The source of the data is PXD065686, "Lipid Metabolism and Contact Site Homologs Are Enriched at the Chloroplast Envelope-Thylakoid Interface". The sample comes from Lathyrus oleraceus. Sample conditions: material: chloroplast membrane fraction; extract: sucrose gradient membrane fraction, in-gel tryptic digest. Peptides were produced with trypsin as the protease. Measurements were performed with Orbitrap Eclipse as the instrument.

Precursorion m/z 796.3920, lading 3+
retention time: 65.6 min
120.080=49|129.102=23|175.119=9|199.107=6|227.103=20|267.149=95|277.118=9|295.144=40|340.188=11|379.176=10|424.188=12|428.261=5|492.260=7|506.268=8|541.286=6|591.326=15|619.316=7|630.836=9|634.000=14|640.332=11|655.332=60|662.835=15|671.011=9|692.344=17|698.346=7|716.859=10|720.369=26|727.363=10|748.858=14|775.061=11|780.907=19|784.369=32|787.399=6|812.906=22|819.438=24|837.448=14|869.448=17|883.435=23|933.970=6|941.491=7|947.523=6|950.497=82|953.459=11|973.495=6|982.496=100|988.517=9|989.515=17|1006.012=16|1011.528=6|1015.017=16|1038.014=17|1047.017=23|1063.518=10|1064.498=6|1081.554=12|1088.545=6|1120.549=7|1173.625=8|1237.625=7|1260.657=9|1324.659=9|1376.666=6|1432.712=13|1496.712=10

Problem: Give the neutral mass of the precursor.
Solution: 2386.154 Da, found by subtracting 1.00728 from the m/z and multiplying the difference by 3.

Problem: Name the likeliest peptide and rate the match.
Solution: FFEPEIKGDSPEKVEYIGM(+15.99)R
Confidence in the match: firm

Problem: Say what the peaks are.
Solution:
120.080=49 imm. F|129.102=23 ?|175.119=9 y1|199.107=6 int(EP-CO)|227.103=20 int(EP)|267.149=95 a2|277.118=9 int(FE)|295.144=40 b2|340.188=11 int(PEI)|379.176=10 y3|424.188=12 b3|428.261=5 y4-CH4SO|492.260=7 y4|506.268=8 y8²⁺|541.286=6 ?|591.326=15 y5-CH4SO|619.316=7 y10²⁺|630.836=9 y11-CH4SO²⁺|634.000=14 ?|640.332=11 int(PEIKGD)|655.332=60 y5|662.835=15 y11²⁺|671.011=9 ?|692.344=17 ?|698.346=7 y18³⁺|716.859=10 y13-CH4SO²⁺|720.369=26 y6-CH4SO|727.363=10 ?|748.858=14 y13²⁺|775.061=11 prec-CH4SO³⁺|780.907=19 y14-CH4SO²⁺|784.369=32 y6|787.399=6 ?|812.906=22 y14²⁺|819.438=24 y7-CH4SO|837.448=14 y15-CH4SO²⁺|869.448=17 y15²⁺|883.435=23 y7|933.970=6 y16²⁺|941.491=7 ?|947.523=6 ?|950.497=82 y17-CH4SO²⁺|953.459=11 ?|973.495=6 y17-H2O²⁺|982.496=100 y17²⁺|988.517=9 ?|989.515=17 ?|1006.012=16 ?|1011.528=6 y8|1015.017=16 y18-CH4SO²⁺|1038.014=17 y18-H2O²⁺|1047.017=23 y18²⁺|1063.518=10 b9|1064.498=6 ?|1081.554=12 ?|1088.545=6 y19-CH4SO²⁺|1120.549=7 y19²⁺|1173.625=8 y10-CH4SO|1237.625=7 y10|1260.657=9 y11-CH4SO|1324.659=9 y11|1376.666=6 ?|1432.712=13 y13-CH4SO|1496.712=10 y13